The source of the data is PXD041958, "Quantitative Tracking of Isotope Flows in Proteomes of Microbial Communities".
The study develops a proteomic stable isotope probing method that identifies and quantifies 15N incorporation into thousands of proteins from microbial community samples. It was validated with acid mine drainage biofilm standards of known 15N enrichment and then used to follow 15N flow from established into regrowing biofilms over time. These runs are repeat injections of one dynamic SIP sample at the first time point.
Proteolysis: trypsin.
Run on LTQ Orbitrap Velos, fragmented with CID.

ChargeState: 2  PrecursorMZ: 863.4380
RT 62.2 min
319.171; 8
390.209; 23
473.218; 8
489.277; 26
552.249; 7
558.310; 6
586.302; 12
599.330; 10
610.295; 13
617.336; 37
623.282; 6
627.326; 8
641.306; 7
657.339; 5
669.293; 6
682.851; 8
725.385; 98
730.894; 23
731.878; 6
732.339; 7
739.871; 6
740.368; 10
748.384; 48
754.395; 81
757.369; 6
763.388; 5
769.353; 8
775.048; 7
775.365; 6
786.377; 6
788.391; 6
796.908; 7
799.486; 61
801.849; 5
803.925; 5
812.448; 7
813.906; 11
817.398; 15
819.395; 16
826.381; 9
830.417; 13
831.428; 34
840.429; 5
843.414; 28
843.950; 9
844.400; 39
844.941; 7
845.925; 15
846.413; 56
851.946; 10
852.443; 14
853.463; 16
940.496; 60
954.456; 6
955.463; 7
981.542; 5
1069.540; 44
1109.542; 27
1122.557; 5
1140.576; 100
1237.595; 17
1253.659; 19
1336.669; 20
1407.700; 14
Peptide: VMNQIAESVHQVAGSR (99%)
Modified residues: none
Elemental formula: C71H120N24O24S
Calculated monoisotopic mass: 1724.8628 Da
Matched intensity: 54%
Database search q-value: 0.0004
Measured neutral mass: 1724.861 Da
Residues the ladder does not order: N3-Q4, G14-R16
Peak assignments:
319.171; 8 y3
390.209; 23 y4
473.218; 8 b4
489.277; 26 y5
552.249; 7 n/a
558.310; 6 a5
586.302; 12 b5
599.330; 10 y6-H2O
610.295; 13 b11-H2O²⁺
617.336; 37 y6
623.282; 6 n/a
627.326; 8 n/a
641.306; 7 n/a
657.339; 5 b6
669.293; 6 n/a
682.851; 8 y13-NH3²⁺
725.385; 98 n/a
730.894; 23 n/a
731.878; 6 n/a
732.339; 7 n/a
739.871; 6 y14-NH3²⁺
740.368; 10 y14-NH3²⁺ iso1
748.384; 48 y14²⁺
754.395; 81 y7
757.369; 6 n/a
763.388; 5 n/a
769.353; 8 b7-NH3
775.048; 7 n/a
775.365; 6 n/a
786.377; 6 b7
788.391; 6 n/a
796.908; 7 n/a
799.486; 61 n/a
801.849; 5 n/a
803.925; 5 n/a
812.448; 7 n/a
813.906; 11 y15²⁺
817.398; 15 n/a
819.395; 16 n/a
826.381; 9 n/a
830.417; 13 n/a
831.428; 34 n/a
840.429; 5 n/a
843.414; 28 n/a
843.950; 9 n/a
844.400; 39 n/a
844.941; 7 n/a
845.925; 15 n/a
846.413; 56 n/a
851.946; 10 n/a
852.443; 14 n/a
853.463; 16 y8
940.496; 60 y9
954.456; 6 n/a
955.463; 7 b9-NH3
981.542; 5 n/a
1069.540; 44 y10
1109.542; 27 b10
1122.557; 5 y11-H2O
1140.576; 100 y11
1237.595; 17 b11
1253.659; 19 y12
1336.669; 20 b12
1407.700; 14 b13